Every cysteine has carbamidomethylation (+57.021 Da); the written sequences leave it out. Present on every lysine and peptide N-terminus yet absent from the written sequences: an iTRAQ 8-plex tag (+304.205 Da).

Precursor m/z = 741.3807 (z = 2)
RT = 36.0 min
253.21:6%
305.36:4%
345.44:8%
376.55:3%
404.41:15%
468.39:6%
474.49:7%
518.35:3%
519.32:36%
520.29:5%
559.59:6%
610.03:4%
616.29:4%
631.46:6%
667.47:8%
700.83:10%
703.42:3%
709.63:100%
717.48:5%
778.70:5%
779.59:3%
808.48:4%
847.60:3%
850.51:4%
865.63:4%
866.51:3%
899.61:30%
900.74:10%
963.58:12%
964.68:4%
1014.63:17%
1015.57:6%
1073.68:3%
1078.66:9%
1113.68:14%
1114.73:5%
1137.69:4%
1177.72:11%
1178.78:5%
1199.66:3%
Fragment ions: 345.44 is y3, 376.55 is a1, 404.41 is b1, 474.49 is y4, 519.32 is b2, 520.29 is b2 13C, 717.48 is y6, 963.58 is y8, 964.68 is y8 13C, 1078.66 is y9, 1137.69 is b7
Best candidate: VDM(ox)VNEEIGR - 99%
Elemental formula: C54[13C]7H104N17[15N]O22S | Precursor error: -2.0 ppm | Share of listed intensity explained: 27% | Bonds covered: 5 of 9 | Source protein: Elongation factor-like GTPase 1 (Efl1, A6JCK4) | Protein positions: 702-711 | Precursor neutral mass: 1480.747 Da | Stretches of unproven order: M3-V4, N5-E6, I8-R10

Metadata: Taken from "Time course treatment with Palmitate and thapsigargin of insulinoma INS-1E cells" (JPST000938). Source species: Rattus rattus. Experimental condition: material: INS-1E insulinoma cells; strain: INS-1E. The enzyme used for digestion was trypsin. Tandem mass spectra were obtained on LTQ Orbitrap Velos by means of CID fragmentation. The fragment scans are low resolution (about ±0.5 m/z).